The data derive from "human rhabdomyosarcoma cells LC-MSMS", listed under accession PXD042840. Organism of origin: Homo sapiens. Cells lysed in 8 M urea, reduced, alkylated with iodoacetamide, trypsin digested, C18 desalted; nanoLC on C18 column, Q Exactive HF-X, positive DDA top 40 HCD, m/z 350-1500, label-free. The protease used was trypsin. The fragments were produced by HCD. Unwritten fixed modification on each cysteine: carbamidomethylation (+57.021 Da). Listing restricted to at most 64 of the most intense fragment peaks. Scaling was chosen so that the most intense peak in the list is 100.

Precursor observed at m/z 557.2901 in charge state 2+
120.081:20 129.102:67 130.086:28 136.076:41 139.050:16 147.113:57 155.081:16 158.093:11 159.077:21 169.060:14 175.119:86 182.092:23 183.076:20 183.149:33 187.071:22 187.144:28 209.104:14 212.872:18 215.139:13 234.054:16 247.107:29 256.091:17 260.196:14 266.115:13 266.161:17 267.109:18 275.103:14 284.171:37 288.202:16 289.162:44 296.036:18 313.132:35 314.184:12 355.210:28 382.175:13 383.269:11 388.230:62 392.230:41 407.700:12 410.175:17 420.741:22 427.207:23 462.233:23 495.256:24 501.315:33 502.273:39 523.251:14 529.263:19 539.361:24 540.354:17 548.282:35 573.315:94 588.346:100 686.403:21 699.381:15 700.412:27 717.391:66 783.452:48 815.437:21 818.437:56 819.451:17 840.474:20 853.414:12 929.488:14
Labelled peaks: immonium F 120.081, y1-H2O 129.102, y1-NH3 130.086, y1 147.113, a2 159.077, b2-H2O 169.060, b2 187.071, b3-H2O 256.091, y2-H2O 266.161, y2 284.171, y3 355.210, y7++ 392.230, y8++ 420.741, internal AFAH 427.207, y4 502.273, b6-H2O 523.251, parent-H2O++ 548.282, y5 573.315, y6 686.403, y7 783.452, y8 840.474
Matches: {"EGSGPIAFAHK": 0.99}
Bond coverage: 9 of 10
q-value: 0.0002
Protein's organism: Homo sapiens
Residues whose order the peaks leave open: E1-G2